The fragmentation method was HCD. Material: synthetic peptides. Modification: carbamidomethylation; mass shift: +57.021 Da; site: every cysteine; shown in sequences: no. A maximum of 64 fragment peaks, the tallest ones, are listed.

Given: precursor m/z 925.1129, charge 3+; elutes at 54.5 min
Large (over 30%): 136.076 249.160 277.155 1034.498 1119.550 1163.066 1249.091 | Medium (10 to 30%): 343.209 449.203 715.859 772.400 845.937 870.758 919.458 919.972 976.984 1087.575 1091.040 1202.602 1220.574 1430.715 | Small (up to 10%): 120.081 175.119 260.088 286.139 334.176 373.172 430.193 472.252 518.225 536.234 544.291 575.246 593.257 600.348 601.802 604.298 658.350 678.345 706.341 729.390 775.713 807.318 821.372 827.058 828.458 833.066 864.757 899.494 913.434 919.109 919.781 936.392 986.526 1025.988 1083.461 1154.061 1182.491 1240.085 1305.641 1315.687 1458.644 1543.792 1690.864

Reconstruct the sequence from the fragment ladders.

The precursor is at m/z 925.1129, its charge is 3+, and its neutral mass is 2772.317 Da.

Beginning at water plus a proton (19.018), read the y ions from the C-terminus:
y1 175.119: +156.101 = R
y3 343.209: +168.090 = a gap that could be A + P
y4 472.252: +129.043 = E
y5 600.348: +128.096 = K
y6 729.390: +129.042 = E
y7 828.458: +99.068 = V
y8 899.494: +71.036 = A
y9 986.526: +87.032 = S
y10 1087.575: +101.049 = T
y11 1202.602: +115.027 = D
y12 1315.687: +113.085 = L/I
y13 1430.715: +115.028 = D
y14 1543.792: +113.077 = L/I
y15 1690.864: +147.072 = F
The whole peptide (MH+) lies 1082.46 above the last y ion, matching an open gap

b series read N-terminus first; origin at a proton (1.007):
b2 277.155: +276.148 = a gap that could be L/I + Y
b3 334.176: +57.021 = G
b4 449.203: +115.027 = D
b5 536.234: +87.031 = S
b6 593.257: +57.023 = G
b7 706.341: +113.084 = L/I
b8 821.372: +115.031 = D
b9 936.392: +115.020 = D
b10 1083.461: +147.069 = F
b(n) 1458.644: +375.183 = an open gap

These steps get as far as [276.148]GDSGLDDFFLDLDTSAVEKE[168.090]R, leaving the gaps open. Mass does not tell L from I, so L stands for either.

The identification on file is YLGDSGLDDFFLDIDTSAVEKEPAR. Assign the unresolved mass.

- YL: calculated 276.147, observed 276.148
- PA: calculated 168.090, observed 168.090
The whole peptide comes to 2772.313 Da, against 2772.317 measured.

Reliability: 99%
Peak annotations:
- 120.081: F immonium
- 136.076: Y immonium
- 175.119: y1+
- 249.160: a2+
- 260.088: int(GDS)
- 277.155: b2+
- 286.139: int(LGD)
- 334.176: b3+
- 343.209: y3+
- 373.172: int(LGDS)
- 449.203: b4+
- 472.252: y4+
- 518.225: b5-H2O+
- 536.234: b5+
- 544.291: y10++
- 575.246: b6-H2O+
- 593.257: b6+
- 600.348: y5+
- 601.802: y11++
- 658.350: y12++
- 678.345: a7+
- 706.341: b7+
- 715.859: y13++
- 729.390: y6+
- 772.400: y14++
- 821.372: b8+
- 828.458: y7+
- 833.066: y23+++
- 845.937: y15++
- 870.758: y24+++
- 899.494: y8+
- 919.109: p-H2O+++
- 936.392: b9+
- 976.984: y17++
- 986.526: y9+
- 1025.988: y18-NH3++
- 1034.498: y18++
- 1083.461: b10+
- 1087.575: y10+
- 1091.040: y19++
- 1119.550: y20++
- 1154.061: y21-H2O++
- 1163.066: y21++
- 1202.602: y11+
- 1220.574: y22++
- 1240.085: y23-H2O++
- 1249.091: y23++
- 1305.641: y24++
- 1315.687: y12+
- 1430.715: y13+
- 1458.644: b13+
- 1543.792: y14+
- 1690.864: y15+